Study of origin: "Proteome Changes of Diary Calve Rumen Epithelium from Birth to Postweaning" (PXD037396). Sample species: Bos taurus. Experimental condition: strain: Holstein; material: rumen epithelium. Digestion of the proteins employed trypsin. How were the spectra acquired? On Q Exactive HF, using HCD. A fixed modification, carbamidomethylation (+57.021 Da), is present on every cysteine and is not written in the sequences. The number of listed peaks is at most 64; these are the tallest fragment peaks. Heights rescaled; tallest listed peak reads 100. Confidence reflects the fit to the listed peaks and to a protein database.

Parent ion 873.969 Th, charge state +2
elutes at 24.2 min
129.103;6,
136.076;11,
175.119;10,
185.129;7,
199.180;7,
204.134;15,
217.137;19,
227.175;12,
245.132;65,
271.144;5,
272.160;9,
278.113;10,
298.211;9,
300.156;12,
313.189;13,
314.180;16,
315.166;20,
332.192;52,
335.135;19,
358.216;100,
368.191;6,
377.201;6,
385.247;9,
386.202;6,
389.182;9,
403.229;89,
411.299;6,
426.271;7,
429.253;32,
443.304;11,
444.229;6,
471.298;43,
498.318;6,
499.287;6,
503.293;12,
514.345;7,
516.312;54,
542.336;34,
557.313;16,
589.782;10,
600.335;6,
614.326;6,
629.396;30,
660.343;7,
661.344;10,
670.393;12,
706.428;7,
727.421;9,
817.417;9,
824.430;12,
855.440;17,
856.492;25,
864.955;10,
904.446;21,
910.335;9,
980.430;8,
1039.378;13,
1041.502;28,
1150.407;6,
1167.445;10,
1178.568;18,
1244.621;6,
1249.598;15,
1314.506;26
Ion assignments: 175.119 = y1; 503.293 = y5; 817.417 = y8; 904.446 = y9; 1041.502 = y10; 1178.568 = y11; 589.782 = y11++; 1249.598 = y12; 185.129 = b2; 272.160 = b3; 385.247 = b4; 706.428 = b7; 1244.621 = b12; 864.955 = precursor-H2O++
Matches:
* LASLLAHHSAQDLAGSR (confidence 99%)
Chemical formula: C74H123N25O24
Backbone bonds with an ion: 10 of 16
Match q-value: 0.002
Protein match: Hydroxymethylglutaryl-CoA synthase, mitochondrial (HMGCS2, Q2KIE6)
Cleavage: one end was not made by the enzyme